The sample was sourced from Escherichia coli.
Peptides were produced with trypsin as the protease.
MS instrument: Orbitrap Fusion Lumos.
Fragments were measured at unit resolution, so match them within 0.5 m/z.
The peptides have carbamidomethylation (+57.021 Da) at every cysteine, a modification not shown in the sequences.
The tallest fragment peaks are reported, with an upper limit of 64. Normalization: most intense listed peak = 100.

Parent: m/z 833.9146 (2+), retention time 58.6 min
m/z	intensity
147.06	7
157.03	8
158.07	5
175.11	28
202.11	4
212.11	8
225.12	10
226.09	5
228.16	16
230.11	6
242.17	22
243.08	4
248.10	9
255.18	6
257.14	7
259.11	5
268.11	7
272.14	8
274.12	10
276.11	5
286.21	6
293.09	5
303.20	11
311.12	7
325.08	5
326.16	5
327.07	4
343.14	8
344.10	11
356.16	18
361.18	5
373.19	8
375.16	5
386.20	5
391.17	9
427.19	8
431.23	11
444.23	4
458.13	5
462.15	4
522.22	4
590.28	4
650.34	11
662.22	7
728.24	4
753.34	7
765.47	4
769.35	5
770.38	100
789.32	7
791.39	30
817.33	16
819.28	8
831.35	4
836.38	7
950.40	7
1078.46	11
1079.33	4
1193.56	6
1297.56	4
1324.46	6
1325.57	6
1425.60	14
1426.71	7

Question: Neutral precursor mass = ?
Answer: M = (m/z − 1.00728) × 2 = 1665.815 Da.

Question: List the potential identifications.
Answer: IQTMDNQADRFVTK, almost certain, 99%

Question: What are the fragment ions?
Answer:
- 147.06: y1
- 225.12: b2-NH3
- 230.11: y2-H2O
- 242.17: b2
- 248.10: y2
- 325.08: b3-H2O
- 343.14: b3
- 650.34: y5
- 765.47: y6
- 831.35: b7
- 836.38: y7
- 1078.46: y9
- 1079.33: y9 isotope
- 1193.56: y10
- 1425.60: y12
- 1426.71: y12 isotope